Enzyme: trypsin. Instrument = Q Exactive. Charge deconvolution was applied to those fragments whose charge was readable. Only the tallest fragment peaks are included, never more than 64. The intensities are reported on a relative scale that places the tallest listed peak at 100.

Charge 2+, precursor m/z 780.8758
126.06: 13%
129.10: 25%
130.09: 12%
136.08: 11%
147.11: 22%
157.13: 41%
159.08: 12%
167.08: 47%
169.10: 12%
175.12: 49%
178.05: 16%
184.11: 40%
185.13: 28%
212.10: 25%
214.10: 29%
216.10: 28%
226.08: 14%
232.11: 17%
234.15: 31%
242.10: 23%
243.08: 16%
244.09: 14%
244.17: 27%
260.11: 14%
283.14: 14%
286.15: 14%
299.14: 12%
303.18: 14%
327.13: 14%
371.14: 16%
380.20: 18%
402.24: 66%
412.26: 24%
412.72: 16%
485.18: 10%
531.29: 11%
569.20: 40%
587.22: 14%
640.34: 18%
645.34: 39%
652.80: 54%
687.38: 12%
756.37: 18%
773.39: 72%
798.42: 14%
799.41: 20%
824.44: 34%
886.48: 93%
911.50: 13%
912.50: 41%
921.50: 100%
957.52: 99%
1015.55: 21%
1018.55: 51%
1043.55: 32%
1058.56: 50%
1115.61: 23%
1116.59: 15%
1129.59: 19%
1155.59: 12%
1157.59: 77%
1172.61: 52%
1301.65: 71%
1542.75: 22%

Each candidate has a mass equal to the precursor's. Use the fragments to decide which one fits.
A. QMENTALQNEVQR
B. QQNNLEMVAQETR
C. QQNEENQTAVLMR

(A)
Ion types: b and y; matched: 11 for A, 1 for B and 1 for C.

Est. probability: 99%
Peak assignments: 175.12 (y1); 303.18 (y2); 531.29 (y4); 645.34 (y5); 773.39 (y6); 886.48 (y7); 957.52 (y8); 1058.56 (y9); 1172.61 (y10); 1301.65 (y11); 260.11 (b2); 286.15 (y2-NH3); 756.37 (y6-NH3); 1155.59 (y10-NH3); 242.10 (b2-H2O); 243.08 (b2-NH3); 371.14 (b3-H2O); 587.22 (b5-NH3); 232.11 (a2); 157.13 (internal AL-CO); 185.13 (internal AL); 216.10 (internal NT); 226.08 (internal EN-H2O); 244.09 (internal EN)